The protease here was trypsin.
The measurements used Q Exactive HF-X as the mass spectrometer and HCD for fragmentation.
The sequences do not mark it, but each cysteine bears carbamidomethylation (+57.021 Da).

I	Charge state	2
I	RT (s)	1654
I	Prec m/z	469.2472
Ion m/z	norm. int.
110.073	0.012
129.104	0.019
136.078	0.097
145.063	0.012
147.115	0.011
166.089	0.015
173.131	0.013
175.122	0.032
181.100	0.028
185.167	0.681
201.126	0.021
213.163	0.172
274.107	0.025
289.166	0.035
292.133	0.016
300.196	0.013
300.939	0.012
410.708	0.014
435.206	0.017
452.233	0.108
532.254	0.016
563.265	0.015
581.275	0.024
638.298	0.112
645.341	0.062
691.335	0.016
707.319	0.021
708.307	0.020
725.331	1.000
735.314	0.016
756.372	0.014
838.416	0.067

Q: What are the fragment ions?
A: [(175.122, "y1 +R"), (289.166, "y3 +GG"), (452.233, "y4 +Y"), (581.275, "y5 +E"), (638.298, "y6 +G"), (725.331, "y7 +S"), (838.416, "y8 +I"), (213.163, "b2 +VI"), (300.196, "b3 +S"), (435.206, "y4-17"), (563.265, "y5-18"), (707.319, "y7-18"), (708.307, "y7-17"), (410.708, "y8-18^2"), (185.167, "a2"), (145.063, "int SG"), (173.131, "int IS-28"), (201.126, "int IS"), (274.107, "int SGE"), (136.078, "immonium Y")]

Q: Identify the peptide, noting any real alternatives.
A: {"VISGEYGGR": 0.99}

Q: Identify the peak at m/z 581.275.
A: Assignment for m/z 581.275: y5, i.e. the last 5 residues (EYGGR), charge 1+.